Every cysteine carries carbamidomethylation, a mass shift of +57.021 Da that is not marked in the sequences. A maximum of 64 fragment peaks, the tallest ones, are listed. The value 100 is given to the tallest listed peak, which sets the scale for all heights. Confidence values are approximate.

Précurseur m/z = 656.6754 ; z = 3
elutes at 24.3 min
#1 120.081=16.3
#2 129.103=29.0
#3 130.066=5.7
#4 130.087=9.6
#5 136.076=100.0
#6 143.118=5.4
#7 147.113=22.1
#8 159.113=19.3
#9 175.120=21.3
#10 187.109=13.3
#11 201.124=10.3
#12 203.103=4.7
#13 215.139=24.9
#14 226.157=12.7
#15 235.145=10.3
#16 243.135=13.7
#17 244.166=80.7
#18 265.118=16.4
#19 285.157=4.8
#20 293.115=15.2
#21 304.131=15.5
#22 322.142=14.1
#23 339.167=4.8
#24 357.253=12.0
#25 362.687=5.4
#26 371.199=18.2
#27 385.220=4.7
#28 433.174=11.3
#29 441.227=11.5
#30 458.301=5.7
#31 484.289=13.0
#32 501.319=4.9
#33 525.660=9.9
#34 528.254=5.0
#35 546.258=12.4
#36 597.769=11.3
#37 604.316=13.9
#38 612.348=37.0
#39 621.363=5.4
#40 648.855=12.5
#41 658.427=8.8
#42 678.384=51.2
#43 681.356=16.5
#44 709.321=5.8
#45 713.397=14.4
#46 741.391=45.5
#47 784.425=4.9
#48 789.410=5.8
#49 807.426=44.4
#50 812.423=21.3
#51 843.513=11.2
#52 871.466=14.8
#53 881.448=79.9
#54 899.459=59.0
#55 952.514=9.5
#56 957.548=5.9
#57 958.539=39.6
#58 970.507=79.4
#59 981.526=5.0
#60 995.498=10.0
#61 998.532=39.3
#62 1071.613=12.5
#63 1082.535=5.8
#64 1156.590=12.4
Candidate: IRDVQEASVYEGYTLPK (99%)
Elemental formula: C88H138N22O29 | Precursor error: +2.2 ppm | Intensity explained: 69% | Backbone bonds with an ion: 14 of 16 | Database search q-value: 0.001 | Peptide ends: one end was not made by the enzyme | Order not fixed by the main ion series: I1-D3
Explained peaks: y1 = 147.113; y2 = 244.166; y3 = 357.253; y4 = 458.301; y5 = 621.363; y6 = 678.384; y7 = 807.426; y10 = 1156.590; b3 = 385.220; b4 = 484.289; b5 = 612.348; b6 = 741.391; b6²⁺ = 371.199; b7 = 812.423; b8 = 899.459; b9 = 998.532; y1-H2O = 129.103; y1-NH3 = 130.087; y2-H2O = 226.157; y7-H2O = 789.410; b6-NH3²⁺ = 362.687; b8-H2O = 881.448; b8-H2O²⁺ = 441.227; a6 = 713.397; a8 = 871.466; internal SV-CO = 159.113; internal SV = 187.109; internal TL = 215.139; internal YT = 265.118; internal YE = 293.115; internal GYT-H2O = 304.131; internal GYT = 322.142; immonium Y = 136.076

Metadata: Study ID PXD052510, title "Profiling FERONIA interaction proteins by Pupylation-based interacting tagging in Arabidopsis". The biological material was derived from Arabidopsis thaliana. Sample details: strain: Col-0; extract: anti-FLAG immunoprecipitation of pupylated proteins. Digest: trypsin. For these measurements the instrument was Orbitrap Fusion Lumos and fragmentation was done by HCD.